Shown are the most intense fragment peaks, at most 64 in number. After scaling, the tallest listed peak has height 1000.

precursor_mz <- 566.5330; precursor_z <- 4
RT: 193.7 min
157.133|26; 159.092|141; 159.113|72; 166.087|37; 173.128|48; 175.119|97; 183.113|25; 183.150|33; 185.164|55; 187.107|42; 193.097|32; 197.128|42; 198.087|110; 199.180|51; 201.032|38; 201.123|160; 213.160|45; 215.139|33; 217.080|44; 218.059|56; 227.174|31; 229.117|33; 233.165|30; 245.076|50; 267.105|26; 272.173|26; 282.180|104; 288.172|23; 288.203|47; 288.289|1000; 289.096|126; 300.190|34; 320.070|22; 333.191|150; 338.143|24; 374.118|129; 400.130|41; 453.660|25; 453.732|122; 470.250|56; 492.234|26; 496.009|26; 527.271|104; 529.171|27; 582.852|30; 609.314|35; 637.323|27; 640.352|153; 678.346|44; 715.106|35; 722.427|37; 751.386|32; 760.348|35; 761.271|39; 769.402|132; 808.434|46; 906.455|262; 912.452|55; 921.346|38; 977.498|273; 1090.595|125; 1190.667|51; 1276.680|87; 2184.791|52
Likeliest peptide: GC[Carbamidomethyl]AVDEEILSVIAHELGHWK (99%)
Modifications: carbamidomethylation on C2
Formula: C100H155N27O31S
Calculated mass: 2262.1103 Da
Matched intensity: 40%
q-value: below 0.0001
Source protein: CAAX prenyl protease (G4VC95)
Position in protein: 319-338
Taxon: Schistosoma mansoni
Interpreted peaks: y_8 = 977.498; y_7 = 906.455; y_5 = 640.352; y_2 = 333.191; imm. W = 159.092; y_6 = 769.402; int DEE = 374.118; b_3 = 289.096; y_7²⁺ = 453.732; int LSV-H2O = 282.180; y_4 = 527.271; y_11 = 1276.680; b_2 = 218.059; y_3 = 470.250; b_7 = 761.271; int LSV = 300.190; y_6-H2O = 751.386; int AHE = 338.143

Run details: The biological material was derived from Schistosoma mansoni. Conditions of this sample: material: male head; time: adult, 45 days after mouse infection; sex: male. Enzyme used for proteolysis: trypsin.